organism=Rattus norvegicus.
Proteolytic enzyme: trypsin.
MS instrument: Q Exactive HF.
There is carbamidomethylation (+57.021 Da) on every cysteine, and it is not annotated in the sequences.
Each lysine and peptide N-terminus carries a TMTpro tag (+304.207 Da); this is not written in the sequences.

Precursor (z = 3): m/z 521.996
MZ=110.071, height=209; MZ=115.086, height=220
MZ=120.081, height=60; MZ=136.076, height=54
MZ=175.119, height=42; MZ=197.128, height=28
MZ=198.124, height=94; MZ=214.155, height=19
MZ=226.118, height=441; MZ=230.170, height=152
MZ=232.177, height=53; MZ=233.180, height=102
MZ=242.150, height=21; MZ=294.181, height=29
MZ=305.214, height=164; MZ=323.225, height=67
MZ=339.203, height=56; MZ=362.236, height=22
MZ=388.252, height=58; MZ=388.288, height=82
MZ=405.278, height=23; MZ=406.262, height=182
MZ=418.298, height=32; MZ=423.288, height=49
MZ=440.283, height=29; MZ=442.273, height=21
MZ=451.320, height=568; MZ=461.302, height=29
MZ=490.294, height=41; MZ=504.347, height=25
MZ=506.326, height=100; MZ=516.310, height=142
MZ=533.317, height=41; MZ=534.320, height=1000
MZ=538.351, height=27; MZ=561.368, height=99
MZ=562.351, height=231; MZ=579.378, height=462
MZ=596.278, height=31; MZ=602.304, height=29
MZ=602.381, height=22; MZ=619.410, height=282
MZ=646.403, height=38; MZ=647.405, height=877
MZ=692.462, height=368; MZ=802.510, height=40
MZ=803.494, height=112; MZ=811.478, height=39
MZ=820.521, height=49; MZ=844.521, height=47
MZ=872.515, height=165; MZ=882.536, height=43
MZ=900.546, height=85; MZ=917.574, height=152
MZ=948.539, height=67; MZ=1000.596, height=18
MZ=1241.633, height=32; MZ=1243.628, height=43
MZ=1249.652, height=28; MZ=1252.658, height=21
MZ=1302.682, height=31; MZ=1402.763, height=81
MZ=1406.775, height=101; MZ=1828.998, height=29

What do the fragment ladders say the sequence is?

Precursor m/z 521.996 at 3+ works out to 1562.966 Da neutral mass.

Series: y; read from: C-terminus; start: water plus a proton (19.018):
y1 451.320: +432.302 = K(+304.21)
y2 579.378: +128.058 = Q
y3 692.462: +113.084 = L/I
y4 820.521: +128.059 = Q
y5 917.574: +97.053 = P
Beyond the last y ion, up to the whole peptide (MH+): 646.40 = possibly R + W, after taking off the terminal +304.21

b series, read from the N-terminus, starting from a proton (1.007):
b1 406.262: +405.255 = T with the terminal +304.21
b2 534.320: +128.058 = Q
b3 647.405: +113.085 = L/I
b5 872.515: +225.110 = possibly P + Q
From the last b ion to the whole peptide (MH+, less water): 673.45 = a stretch that the mass alone does not identify

Match: TQIPQIQK, calculated mass 1562.964 Da. The mass differences alone cannot distinguish L from I.

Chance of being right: 0.99
Labelled peaks:
- 198.124: int(PQ-CO)
- 214.155: int(QI-CO)
- 226.118: int(PQ)
- 242.150: int(QI)
- 305.214: whole tag
- 339.203: int(QIP)
- 406.262: b1
- 451.320: y1
- 506.326: a2
- 534.320: b2
- 561.368: y2-H2O
- 562.351: y2-NH3
- 579.378: y2
- 619.410: a3
- 647.405: b3
- 692.462: y3
- 802.510: y4-H2O
- 803.494: y4-NH3
- 820.521: y4
- 844.521: a5
- 872.515: b5
- 900.546: y5-NH3
- 917.574: y5